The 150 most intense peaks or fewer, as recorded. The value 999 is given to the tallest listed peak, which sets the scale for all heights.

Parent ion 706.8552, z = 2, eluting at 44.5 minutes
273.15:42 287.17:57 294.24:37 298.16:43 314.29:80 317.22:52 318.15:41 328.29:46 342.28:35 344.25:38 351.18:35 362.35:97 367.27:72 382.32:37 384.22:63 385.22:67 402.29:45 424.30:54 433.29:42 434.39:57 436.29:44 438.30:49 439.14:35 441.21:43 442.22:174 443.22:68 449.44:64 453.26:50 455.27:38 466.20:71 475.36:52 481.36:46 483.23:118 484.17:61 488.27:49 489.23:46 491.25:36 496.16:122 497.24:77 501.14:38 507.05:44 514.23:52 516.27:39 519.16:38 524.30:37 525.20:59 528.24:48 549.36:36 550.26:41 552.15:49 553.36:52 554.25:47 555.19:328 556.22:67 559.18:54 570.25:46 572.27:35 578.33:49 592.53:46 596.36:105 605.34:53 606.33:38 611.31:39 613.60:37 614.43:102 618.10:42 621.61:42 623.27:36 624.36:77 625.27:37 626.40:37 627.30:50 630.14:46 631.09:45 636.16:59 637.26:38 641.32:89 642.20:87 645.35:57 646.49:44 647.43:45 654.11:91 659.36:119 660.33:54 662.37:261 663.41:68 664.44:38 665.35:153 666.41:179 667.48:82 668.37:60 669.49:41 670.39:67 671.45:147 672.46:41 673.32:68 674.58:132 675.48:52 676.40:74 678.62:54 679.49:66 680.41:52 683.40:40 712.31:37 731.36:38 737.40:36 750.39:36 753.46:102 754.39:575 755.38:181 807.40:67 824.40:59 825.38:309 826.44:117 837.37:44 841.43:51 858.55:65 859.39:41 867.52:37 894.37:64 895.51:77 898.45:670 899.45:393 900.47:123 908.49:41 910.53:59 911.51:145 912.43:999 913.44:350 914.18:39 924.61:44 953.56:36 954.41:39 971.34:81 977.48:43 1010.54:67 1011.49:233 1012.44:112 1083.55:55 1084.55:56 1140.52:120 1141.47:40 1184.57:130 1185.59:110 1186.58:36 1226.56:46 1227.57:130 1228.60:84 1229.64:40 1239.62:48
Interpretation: GQSEVSAAQLQER[+10.0083] (firm, 99%)
PTMs: a heavy SILAC label on R13 | Formula: C50[13C]6H95N15[15N]4O23 | Matched intensity: 37% | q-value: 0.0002 | Source protein: Growth arrest-specific protein 6 (GAS6, Q14393) | Location: 595-607 | Measured neutral mass: 1411.696 Da | Order not shown by the fragments: G1-Q2, Q11-R13
Matched peaks: b3 (273.15), y3 (442.22), y3 isotope (443.22), b5-H2O (483.23), b5 (501.14), y4 (555.19), y4 isotope (556.22), b6-H2O (570.25), y11++ (614.43), b7-H2O (641.32), b7 (659.36), b7 isotope (660.33), y5-H2O (665.35), y5 (683.40), b8-H2O (712.31), y6 (754.39), y6 isotope (755.38), y7-H2O (807.40), y7 (825.38), y7 isotope (826.44), y8 (912.43), y8 isotope (913.44), b10-NH3 (954.41), b10 (971.34), y9 (1011.49), y9 isotope (1012.44), y10 (1140.52), y10 isotope (1141.47), y11 (1227.57)

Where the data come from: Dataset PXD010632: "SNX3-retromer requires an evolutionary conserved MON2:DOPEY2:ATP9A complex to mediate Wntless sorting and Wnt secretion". Source species: Homo sapiens. The peptides result from digestion with trypsin. Tandem mass spectra were obtained on LTQ Orbitrap Velos by means of CID fragmentation. Expect fragment mass errors of up to 0.5 m/z.